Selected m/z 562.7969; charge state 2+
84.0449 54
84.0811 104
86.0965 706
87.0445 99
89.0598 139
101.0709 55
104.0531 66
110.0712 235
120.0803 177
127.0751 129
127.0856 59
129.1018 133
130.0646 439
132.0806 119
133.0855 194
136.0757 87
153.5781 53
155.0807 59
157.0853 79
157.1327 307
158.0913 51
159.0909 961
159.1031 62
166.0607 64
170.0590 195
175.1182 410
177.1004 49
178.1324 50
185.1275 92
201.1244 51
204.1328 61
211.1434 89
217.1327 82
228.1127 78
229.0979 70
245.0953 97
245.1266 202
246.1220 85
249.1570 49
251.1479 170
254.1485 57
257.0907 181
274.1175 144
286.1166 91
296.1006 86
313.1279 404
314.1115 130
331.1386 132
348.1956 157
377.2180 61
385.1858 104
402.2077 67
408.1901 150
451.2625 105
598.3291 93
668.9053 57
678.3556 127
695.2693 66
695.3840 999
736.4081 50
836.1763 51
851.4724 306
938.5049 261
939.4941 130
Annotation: y1 175.1182; y3 451.2625; y4 598.3291; y5 695.3840; y5(2+) 348.1956; y7 851.4724; y8 938.5049; b2 274.1175; b3 331.1386; y1-17 158.0913; y5-17 678.3556; b3-18 313.1279; a2 246.1220; int(PF-28) 217.1327; int(PF) 245.1266; int(GVP) 254.1485; int(PFY) 408.1901; immonium L/I 86.0965; immonium F 120.0803; immonium Y 136.0757; immonium W 159.0909
ID: WSGVPFYLR
ID confidence: 99%
Mods: none | Chemical formula: C56H77N13O12 | Monoisotopic mass: 1123.5815 Da | Error: -2.0 ppm | Share of listed intensity explained: 55% | Bond coverage: 7 of 8 | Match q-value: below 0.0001 | Source protein: Glucose-6-phosphate 1-dehydrogenase (zwf1, A0A0K2GB65) | Residues whose order the peaks leave open: Y7-L8

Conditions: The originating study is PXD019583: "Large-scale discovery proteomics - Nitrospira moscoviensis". Sample species: Nitrospira moscoviensis. Sample conditions: run type: fraction series; strain: M-1; genome: NZ_CP011801.1; material: cells; medium: NOB mineral salts medium with nitrite; setting: membrane bioreactor, steady state; extract: soluble protein fraction, high pH reversed-phase fractionated; fraction: high pH fraction 8. Proteolysis: trypsin. Instrument used: Q Exactive.